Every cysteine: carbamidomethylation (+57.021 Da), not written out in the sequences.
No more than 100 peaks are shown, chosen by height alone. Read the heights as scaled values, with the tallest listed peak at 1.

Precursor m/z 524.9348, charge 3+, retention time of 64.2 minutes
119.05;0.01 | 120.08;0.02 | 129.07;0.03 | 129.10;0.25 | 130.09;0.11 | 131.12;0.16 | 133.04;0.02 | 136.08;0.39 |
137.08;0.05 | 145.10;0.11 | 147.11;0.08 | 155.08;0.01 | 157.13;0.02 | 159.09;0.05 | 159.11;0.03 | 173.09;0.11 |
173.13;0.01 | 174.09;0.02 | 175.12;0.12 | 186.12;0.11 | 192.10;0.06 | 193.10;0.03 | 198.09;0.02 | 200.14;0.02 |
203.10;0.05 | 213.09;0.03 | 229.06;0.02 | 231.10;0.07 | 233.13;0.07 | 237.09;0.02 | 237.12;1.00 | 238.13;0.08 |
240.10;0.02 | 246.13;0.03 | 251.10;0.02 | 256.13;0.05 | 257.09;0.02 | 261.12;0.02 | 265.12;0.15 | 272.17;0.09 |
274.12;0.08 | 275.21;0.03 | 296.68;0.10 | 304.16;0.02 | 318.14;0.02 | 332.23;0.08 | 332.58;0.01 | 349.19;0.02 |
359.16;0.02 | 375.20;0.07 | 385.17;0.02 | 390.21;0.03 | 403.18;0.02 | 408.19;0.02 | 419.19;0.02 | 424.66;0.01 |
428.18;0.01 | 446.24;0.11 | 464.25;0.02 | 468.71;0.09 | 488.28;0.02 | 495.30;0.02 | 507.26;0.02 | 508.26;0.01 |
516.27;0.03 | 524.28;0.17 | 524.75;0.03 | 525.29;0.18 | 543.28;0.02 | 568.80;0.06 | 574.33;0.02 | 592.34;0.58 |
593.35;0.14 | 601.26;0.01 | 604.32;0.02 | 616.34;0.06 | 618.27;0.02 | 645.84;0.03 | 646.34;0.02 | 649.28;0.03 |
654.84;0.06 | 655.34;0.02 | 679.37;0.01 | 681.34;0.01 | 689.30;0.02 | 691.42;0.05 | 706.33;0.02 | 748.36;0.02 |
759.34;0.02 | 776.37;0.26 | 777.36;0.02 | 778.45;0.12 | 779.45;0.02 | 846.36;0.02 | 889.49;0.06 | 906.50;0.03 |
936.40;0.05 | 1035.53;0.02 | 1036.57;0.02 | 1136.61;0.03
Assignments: 237.12 a2+, 592.34 y5+, 136.08 immonium Y, 129.10 y1-H2O+, 265.12 b2+, 593.35 y5+ iso1, 778.45 y7+, 186.12 internal GK, 173.09 internal TA, 446.24 internal PYGK, 130.09 y1-NH3+, 145.10 internal TA-CO, 296.68 y5++, 147.11 y1+, 238.13 a2+ iso1, 332.23 y3+, 231.10 internal TE, 233.13 internal PY-CO, 568.80 y10++, 654.84 y12++, 889.49 y8-NH3+, 203.10 internal TE-CO, 137.08 immonium Y iso1, 691.42 y6+, 645.84 y12-H2O++, 906.50 y8+, 213.09 internal TE-H2O, 649.28 b6-H2O+, 275.21 y2+, 495.30 y4+, 604.32 y11++, 403.18 internal TATE, 646.34 y12-H2O++ iso1, 261.12 internal PY, 779.45 y7+ iso1, 419.19 b4-H2O+, 318.14 internal PYG, 349.19 internal YGK, 359.16 internal TEQ, 155.08 internal TA-H2O
What it could be:
1) TYTATEQSVPYGKK - very high, 99%
Theoretical neutral mass: 1571.7831 Da | Error: -0.4 ppm | Source protein: P-type domain-containing protein (TRIADDRAFT_25103, B3RWC4) | Residues the ladder does not order: T1-Y2, T5-E6
Likely co-fragmented peptide: LCCQLAER/2 at m/z 525.25, with 175.12 y1+, 274.12 b2+, 304.16 y2+, 375.20 y3+, 488.28 y4+, 616.34 y5+, 776.37 y6+, 936.40 y7+

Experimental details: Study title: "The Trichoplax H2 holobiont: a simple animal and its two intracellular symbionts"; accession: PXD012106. The sample was taken from Trichoplax sp. H2. Experimental condition: material: whole animals. Proteolysis: trypsin. Note that the data were acquired on Q Exactive with HCD fragmentation.